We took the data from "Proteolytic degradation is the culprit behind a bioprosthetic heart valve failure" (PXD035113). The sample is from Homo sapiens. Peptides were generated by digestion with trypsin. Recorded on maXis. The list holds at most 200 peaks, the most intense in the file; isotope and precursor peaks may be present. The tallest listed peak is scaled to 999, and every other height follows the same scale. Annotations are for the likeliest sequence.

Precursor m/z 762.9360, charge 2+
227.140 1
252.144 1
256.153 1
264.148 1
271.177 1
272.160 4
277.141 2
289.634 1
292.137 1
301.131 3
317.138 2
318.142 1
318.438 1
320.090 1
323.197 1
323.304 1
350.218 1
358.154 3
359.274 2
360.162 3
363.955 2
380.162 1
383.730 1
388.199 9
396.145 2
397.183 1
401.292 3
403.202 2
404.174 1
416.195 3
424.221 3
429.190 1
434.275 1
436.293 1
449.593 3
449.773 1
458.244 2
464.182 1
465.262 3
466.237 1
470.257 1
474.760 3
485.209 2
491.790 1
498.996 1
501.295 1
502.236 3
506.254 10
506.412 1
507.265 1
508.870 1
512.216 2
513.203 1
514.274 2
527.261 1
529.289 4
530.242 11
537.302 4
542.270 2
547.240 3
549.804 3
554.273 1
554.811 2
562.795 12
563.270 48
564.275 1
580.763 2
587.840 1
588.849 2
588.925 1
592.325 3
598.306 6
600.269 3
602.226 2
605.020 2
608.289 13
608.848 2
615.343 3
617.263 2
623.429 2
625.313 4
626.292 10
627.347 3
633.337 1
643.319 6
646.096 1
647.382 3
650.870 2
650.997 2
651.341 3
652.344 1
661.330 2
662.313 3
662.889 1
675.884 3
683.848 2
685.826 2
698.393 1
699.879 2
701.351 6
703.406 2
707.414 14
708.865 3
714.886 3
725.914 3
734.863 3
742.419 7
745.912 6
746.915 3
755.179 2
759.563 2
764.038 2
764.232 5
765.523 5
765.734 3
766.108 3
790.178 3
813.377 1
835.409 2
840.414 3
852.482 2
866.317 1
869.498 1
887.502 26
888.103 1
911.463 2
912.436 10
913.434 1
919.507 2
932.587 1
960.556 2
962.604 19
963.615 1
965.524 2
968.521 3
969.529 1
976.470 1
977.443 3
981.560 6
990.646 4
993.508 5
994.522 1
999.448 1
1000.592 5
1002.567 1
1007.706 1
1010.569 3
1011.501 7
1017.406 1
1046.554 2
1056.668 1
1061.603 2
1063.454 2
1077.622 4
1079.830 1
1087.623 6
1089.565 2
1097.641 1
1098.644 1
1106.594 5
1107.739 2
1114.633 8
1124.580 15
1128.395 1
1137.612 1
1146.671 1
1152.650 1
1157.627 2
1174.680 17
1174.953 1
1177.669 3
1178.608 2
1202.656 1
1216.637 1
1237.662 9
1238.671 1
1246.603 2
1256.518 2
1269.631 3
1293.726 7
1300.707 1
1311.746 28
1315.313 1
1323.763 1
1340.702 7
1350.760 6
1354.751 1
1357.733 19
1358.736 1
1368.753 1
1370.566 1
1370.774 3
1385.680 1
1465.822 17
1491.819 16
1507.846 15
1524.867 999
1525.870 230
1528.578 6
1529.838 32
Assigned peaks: [(271.18, "y2-NH3"), (323.20, "a2"), (401.29, "y3"), (506.25, "b8^2"), (554.27, "b9-NH3^2"), (562.80, "b9^2"), (563.27, "b4"), (564.28, "b4 isotope"), (587.84, "y10^2"), (675.88, "b11^2"), (813.38, "b6"), (912.44, "b7"), (913.43, "b7 isotope"), (962.60, "y8"), (963.62, "y8 isotope"), (1011.50, "b8"), (1077.62, "y9"), (1124.58, "b9"), (1174.68, "y10"), (1237.66, "b10"), (1238.67, "b10 isotope"), (1293.73, "y11-H2O"), (1311.75, "y11"), (1350.76, "b11"), (1524.87, "prec"), (1525.87, "prec isotope")]
Putative peptide: [Carbamidomethyl]-RHPDYSVVLLLR, 35%
Measured neutral mass: 1523.857 Da